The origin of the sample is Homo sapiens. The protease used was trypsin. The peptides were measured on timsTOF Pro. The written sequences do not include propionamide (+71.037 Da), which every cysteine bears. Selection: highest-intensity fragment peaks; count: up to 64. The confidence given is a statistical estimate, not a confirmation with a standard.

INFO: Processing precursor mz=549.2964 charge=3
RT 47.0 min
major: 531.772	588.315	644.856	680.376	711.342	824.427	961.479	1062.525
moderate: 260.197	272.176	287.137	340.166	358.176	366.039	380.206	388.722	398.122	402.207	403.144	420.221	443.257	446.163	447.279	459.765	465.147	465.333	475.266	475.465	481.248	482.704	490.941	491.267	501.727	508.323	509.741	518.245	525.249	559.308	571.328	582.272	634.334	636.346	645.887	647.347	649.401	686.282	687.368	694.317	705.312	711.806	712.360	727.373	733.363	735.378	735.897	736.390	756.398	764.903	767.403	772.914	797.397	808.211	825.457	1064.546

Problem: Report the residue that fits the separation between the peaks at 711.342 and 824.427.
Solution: Difference 113.085, in line with leucine or isoleucine (L/I) (residue mass 113.084).

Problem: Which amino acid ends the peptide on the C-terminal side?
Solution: The residue is arginine (R).

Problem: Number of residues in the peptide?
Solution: 15 residues in total.

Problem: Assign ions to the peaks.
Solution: b3 at 287.137 | b4-H2O at 340.166 | b4 at 358.176 | y4-H2O at 402.207 | y4 at 420.221 | y8++ at 481.248 | y9++ at 531.772 | y10++ at 588.315 | y11-NH3++ at 636.346 | y11++ at 644.856 | y12++ at 680.376 | y6-NH3 at 694.317 | y6 at 711.342 | b14-H2O++ at 727.373 | y13-NH3++ at 735.897 | b14++ at 736.390 | y14++ at 772.914 | y7 at 824.427 | y8 at 961.479 | y9 at 1062.525

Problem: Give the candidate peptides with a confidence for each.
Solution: TGQALLTHLYQSSAR
Posterior probability: 0.99

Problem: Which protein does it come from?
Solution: ELAV-like protein 3 (ELAVL3, Q14576), residues 210 to 224.

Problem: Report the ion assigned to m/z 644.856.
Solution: For m/z 644.856, the assignment is y11++: the last 11 residues (LLTHLYQSSAR), charge 2+.